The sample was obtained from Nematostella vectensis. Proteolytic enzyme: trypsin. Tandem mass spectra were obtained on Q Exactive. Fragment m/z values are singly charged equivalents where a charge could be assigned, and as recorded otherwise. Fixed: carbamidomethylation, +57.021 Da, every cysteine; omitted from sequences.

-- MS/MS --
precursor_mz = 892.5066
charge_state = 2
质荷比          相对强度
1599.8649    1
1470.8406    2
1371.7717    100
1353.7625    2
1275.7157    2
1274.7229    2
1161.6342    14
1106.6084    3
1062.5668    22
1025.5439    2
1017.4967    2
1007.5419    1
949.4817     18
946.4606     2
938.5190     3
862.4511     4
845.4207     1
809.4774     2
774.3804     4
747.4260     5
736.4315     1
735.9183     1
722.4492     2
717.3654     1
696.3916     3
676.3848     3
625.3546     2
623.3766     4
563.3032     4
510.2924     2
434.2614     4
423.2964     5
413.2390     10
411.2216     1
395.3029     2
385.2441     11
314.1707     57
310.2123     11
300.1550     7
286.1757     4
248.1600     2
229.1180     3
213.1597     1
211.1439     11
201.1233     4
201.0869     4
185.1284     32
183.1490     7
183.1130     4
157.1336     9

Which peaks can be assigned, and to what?
- 157.13: a2
- 183.11: int IS-H2O
- 183.15: int PL-CO
- 185.13: b2
- 201.09: int AE
- 201.12: int IS
- 211.14: int PL
- 213.16: int LV
- 229.12: int EV
- 248.16: y2
- 286.18: a3
- 300.16: int AEV
- 310.21: int VPL
- 314.17: b3
- 385.24: a4
- 413.24: b4
- 423.30: int PLVI
- 434.26: y4
- 510.29: b5
- 563.30: y5
- 623.38: b6
- 625.35: int PLVISD
- 676.38: y6
- 722.45: b7
- 735.92: y14^2+
- 747.43: y7
- 845.42: y8-NH3
- 862.45: y8
- 949.48: y9
- 1062.57: y10
- 1161.63: y11
- 1274.72: y12
- 1275.72: y12 iso1
- 1353.76: y13-H2O
- 1371.77: y13
- 1470.84: y14

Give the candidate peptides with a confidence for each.
IAEVPLVISDAIESVTK 0.99